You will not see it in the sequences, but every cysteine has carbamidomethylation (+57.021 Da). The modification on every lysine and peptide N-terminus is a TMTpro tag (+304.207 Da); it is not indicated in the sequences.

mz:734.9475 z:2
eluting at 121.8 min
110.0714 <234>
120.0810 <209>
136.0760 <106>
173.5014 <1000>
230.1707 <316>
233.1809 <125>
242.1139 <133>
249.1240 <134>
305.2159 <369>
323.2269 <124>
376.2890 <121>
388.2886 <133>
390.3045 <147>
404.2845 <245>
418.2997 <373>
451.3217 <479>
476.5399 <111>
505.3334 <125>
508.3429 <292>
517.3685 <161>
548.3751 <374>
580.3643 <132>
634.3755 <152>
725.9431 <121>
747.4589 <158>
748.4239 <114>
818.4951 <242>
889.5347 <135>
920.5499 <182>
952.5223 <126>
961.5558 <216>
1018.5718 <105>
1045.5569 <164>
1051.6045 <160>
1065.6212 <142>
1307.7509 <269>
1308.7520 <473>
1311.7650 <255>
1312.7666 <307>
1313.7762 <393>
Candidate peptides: {"LSELAAEK": "99%"}
Molecular formula: C53[13C]14H115N11[15N]4O20
Error: +0.7 ppm
Matched intensity: 29%
Backbone bonds with an ion: 7 of 7
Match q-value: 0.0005
From protein: WD repeat and HMG-box DNA-binding protein 1 (Wdhd1, P59328)
Location: 805-812
Taxon: Mus musculus
Observed mass: 1467.880 Da
Residues whose order the peaks leave open: none
Fragment assignments: 451.3217 is y1 | 580.3643 is y2 | 1051.6045 is y7 | 418.2997 is b1 | 505.3334 is b2 | 634.3755 is b3 | 747.4589 is b4 | 818.4951 is b5 | 889.5347 is b6 | 1018.5718 is b7 | 390.3045 is a1 | 725.9431 is p-H2O^2 | 305.2159 is whole tag

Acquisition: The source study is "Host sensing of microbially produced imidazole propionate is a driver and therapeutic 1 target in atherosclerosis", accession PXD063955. Source organism: Mus musculus. Cleavage enzyme: trypsin. Fragmentation: HCD; instrument: Orbitrap Fusion.